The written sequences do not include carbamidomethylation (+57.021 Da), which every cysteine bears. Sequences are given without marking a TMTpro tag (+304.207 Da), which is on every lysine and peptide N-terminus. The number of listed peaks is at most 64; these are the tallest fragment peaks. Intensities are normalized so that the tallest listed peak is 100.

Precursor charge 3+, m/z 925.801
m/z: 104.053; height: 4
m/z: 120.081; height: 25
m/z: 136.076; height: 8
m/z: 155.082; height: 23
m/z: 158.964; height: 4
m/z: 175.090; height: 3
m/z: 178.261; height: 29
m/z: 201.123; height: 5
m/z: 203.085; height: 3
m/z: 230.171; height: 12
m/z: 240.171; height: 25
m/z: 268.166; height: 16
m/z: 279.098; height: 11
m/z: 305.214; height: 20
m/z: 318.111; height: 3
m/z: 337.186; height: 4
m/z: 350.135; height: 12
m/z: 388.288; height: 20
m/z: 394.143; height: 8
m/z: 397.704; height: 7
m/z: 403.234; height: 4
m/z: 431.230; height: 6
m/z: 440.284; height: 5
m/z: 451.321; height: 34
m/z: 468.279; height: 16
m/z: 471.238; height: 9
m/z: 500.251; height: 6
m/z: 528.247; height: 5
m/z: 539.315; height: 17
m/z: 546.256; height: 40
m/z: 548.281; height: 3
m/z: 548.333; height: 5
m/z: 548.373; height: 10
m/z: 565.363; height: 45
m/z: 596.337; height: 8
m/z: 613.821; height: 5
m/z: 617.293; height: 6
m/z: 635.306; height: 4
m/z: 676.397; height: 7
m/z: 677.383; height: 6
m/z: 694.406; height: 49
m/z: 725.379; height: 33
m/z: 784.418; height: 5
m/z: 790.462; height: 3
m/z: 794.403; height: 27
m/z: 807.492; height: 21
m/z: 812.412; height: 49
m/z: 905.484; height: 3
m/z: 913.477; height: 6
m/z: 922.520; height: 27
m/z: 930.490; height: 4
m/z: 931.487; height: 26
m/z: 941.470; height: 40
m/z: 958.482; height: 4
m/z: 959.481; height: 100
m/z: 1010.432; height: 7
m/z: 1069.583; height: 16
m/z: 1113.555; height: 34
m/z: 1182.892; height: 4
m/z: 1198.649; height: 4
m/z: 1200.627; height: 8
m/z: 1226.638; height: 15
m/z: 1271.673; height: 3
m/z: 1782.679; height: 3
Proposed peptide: YAGESFPGIYDAMFDIENK
Chance of being right: 99%
Alternatives: nothing close
Mods: only the fixed ones
Formula: C115[13C]14H189N23[15N]4O38S
Explained intensity: 82%
Backbone bonds with an ion: 16 of 18
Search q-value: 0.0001
Protein match: N-acetylated-alpha-linked acidic dipeptidase 2 (Naalad2, Q9CZR2)
Protein positions: 690-708
Species: Mus musculus
Precursor neutral mass: 2774.381 Da
Assignments:
Imm-M: 104.053
Imm-F: 120.081
Imm-Y: 136.076
internal PG: 155.082
internal AM-CO: 175.090
internal AM: 203.085
internal PGI: 268.166
internal YD: 279.098
tag ion: 305.214
internal DAM: 318.111
internal YDA: 350.135
internal MFD: 394.143
internal PGIY: 431.230
a1: 440.284
y1: 451.321
b1: 468.279
b2: 539.315
internal PGIYD: 546.256
y2-NH3: 548.333
y2: 565.363
b3: 596.337
internal PGIYDA: 617.293
y3-H2O: 676.397
y3-NH3: 677.383
y3: 694.406
b4: 725.379
a5: 784.418
y4-NH3: 790.462
b5-H2O: 794.403
y4: 807.492
b5: 812.412
y5-NH3: 905.484
y5: 922.520
a6: 931.487
b6-H2O: 941.470
b6: 959.481
y6: 1069.583
b8: 1113.555
a9: 1198.649
y7: 1200.627
b9: 1226.638
y8: 1271.673

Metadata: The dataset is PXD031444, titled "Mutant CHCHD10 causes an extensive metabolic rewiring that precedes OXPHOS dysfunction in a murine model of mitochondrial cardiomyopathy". Organism of origin: Mus musculus. Sample details: material: heart. Proteins were subjected to digestion with trypsin. Precursors were fragmented using HCD; instrument: Orbitrap Fusion Lumos.